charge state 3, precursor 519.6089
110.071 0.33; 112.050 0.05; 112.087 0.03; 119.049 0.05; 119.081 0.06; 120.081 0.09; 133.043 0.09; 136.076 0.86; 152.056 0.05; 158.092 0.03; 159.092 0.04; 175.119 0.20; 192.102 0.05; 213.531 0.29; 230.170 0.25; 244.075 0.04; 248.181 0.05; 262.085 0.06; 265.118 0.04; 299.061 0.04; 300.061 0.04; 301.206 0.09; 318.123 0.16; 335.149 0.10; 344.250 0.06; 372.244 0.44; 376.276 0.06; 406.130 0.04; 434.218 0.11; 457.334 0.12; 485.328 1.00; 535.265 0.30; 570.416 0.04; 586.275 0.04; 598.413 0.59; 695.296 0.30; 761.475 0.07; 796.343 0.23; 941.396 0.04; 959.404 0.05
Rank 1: (+229.16)-AALIYTC(+57.02)TVC(+57.02)R
Probability correct: 0.99
PTMs: a TMT 6/10/11-plex tag on the N-terminus, carbamidomethylation on C7 and carbamidomethylation on C10 | Elemental formula: C64[13C]4H114N17[15N]O19S2 | Calculated monoisotopic mass: 1555.8054 Da | Intensity explained: 80% | Cleavages seen: 10 of 10 | From protein: Zinc finger protein 706 (ZNF706, Q9Y5V0) | Residues: 35-45 | Protein's organism: Homo sapiens | Observed mass: 1555.805 Da | Order not fixed by the main ion series: none
Ion assignments:
110.071 0.33 unassigned; 112.050 0.05 unassigned; 112.087 0.03 immonium R-NH3; 119.049 0.05 unassigned; 119.081 0.06 unassigned; 120.081 0.09 unassigned; 133.043 0.09 immonium C(cam); 136.076 0.86 immonium Y; 152.056 0.05 unassigned; 158.092 0.03 y1-NH3; 159.092 0.04 unassigned; 175.119 0.20 y1; 192.102 0.05 unassigned; 213.531 0.29 unassigned; 230.170 0.25 intact tag; 244.075 0.04 int TC(+57.02)-H2O; 248.181 0.05 unassigned; 262.085 0.06 int TC(+57.02); 265.118 0.04 int YT; 299.061 0.04 unassigned; 300.061 0.04 unassigned; 301.206 0.09 b1; 318.123 0.16 y2-NH3; 335.149 0.10 y2; 344.250 0.06 a2; 372.244 0.44 b2; 376.276 0.06 unassigned; 406.130 0.04 unassigned; 434.218 0.11 y3; 457.334 0.12 a3; 485.328 1.00 b3; 535.265 0.30 y4; 570.416 0.04 a4; 586.275 0.04 unassigned; 598.413 0.59 b4; 695.296 0.30 y5; 761.475 0.07 b5; 796.343 0.23 y6; 941.396 0.04 y7-H2O; 959.404 0.05 y7

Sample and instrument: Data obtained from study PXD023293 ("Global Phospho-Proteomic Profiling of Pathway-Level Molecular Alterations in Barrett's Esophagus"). This one is from Homo sapiens. Conditions of this sample: material: esophageal biopsy; multiplexed: Barrett's esophagus, paired adjacent normal and non-Barrett's control biopsies. Proteins were digested with trypsin. Which instrument? Q Exactive HF-X. Fragment peaks have been charge-reduced to 1+ wherever their charge could be determined.